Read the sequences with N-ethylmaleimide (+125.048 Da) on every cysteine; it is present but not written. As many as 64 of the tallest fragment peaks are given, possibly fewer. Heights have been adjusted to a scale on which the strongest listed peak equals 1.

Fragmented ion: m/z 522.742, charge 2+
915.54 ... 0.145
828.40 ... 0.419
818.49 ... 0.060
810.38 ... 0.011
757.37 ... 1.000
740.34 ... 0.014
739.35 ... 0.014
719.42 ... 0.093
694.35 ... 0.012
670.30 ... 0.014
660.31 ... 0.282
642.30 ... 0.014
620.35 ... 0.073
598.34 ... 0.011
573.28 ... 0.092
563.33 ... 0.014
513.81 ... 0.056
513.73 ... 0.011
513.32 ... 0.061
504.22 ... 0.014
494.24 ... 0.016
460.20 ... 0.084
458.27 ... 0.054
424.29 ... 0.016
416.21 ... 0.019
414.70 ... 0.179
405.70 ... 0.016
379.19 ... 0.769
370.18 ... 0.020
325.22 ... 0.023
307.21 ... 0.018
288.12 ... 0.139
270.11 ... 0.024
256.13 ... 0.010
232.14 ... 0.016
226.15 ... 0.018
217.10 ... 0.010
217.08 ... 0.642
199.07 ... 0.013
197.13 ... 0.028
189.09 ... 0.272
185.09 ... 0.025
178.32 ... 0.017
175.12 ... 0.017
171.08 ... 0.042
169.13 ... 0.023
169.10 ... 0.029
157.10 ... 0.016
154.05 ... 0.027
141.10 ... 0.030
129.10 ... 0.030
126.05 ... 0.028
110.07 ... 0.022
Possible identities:
* SEAPSLCGR (confidence 99%)
Molecular formula: C42H69N13O16S
Monoisotopic mass: 1043.4706 Da
Backbone bonds with an ion: 7 of 8
Identified fragments: internal AP-CO at 141.10, internal PS-CO at 157.10, internal AP at 169.10, y1 at 175.12, internal PS at 185.09, a2 at 189.09, b2-H2O at 199.07, b2 at 217.08, y2 at 232.14, internal APS at 256.13, b3-H2O at 270.11, b3 at 288.12, y6-H2O++ at 370.18, y6++ at 379.19, y7-H2O++ at 405.70, y7++ at 414.70, y3 at 460.20, parent-H2O++ at 513.73, y4 at 573.28, y5-H2O at 642.30, y5 at 660.31, y6-H2O at 739.35, y6-NH3 at 740.34, y6 at 757.37, y7-H2O at 810.38, y7 at 828.40

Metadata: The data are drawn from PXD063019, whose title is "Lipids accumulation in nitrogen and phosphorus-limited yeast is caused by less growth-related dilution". Species listed for the study: Yarrowia lipolytica and Rhodotorula toruloides. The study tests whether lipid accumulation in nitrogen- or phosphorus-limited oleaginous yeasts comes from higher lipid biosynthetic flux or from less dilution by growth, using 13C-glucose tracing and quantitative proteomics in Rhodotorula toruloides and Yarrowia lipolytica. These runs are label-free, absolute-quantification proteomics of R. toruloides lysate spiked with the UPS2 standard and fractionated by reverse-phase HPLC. Sample details: strain: IFO0880; material: cells; method: label-free data-dependent acquisition, Orbitrap Fusion Lumos. Enzymatic digestion was performed using trypsin. Spectra were acquired by HCD fragmentation.